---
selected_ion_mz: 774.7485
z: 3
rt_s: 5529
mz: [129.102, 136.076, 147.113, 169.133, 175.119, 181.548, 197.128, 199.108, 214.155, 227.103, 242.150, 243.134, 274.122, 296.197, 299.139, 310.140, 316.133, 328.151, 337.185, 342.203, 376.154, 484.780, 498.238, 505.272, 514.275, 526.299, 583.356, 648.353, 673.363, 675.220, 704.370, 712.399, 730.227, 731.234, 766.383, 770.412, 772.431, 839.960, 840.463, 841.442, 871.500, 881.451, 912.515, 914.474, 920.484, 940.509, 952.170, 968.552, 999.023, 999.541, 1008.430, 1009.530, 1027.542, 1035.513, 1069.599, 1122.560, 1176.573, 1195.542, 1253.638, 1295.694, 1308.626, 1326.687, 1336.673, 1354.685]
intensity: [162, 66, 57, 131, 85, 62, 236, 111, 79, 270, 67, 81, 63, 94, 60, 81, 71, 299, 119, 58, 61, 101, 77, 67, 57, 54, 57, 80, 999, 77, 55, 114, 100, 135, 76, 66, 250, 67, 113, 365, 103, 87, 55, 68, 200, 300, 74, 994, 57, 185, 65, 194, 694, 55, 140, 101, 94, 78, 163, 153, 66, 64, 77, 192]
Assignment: RK[+56.0262]ELEEVSPETPVVPATTQR
Confidence in the match: 90%
Calculated monoisotopic mass: 2321.2227 Da | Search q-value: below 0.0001
Peak annotations:
- PV-CO internal, 169.133
- y1, 175.119
- PV internal, 197.128
- TP internal, 199.108
- PE internal, 227.103
- EL internal, 243.134
- PVV internal, 296.197
- PET-H2O internal, 310.140
- PET internal, 328.151
- y6^2+, 337.185
- y9^2+, 484.780
- y4, 505.272
- b8^2+, 514.275
- y10-H2O^2+, 526.299
- b4, 583.356
- y12^2+, 648.353
- y6, 673.363
- b5, 712.399
- y7, 772.431
- b6, 841.442
- y8, 871.500
- a7, 912.515
- b7, 940.509
- y9, 968.552
- a8, 999.541
- b8-H2O, 1009.530
- b8, 1027.542
- y10, 1069.599
- b10, 1253.638
- y12, 1295.694
- a11, 1326.687
- b11-H2O, 1336.673
- b11, 1354.685

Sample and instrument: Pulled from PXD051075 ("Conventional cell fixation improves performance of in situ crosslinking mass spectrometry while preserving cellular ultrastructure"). Organisms in this study: Escherichia coli and Homo sapiens. Sample details: strain: A549; material: cells; treatment: no fixation; dose: 1 mM labeling reagent; time: 30 min labeling; medium: Ham's F-12K with 10% FBS. Protease for the digest: trypsin. Acquired on Orbitrap Eclipse with HCD.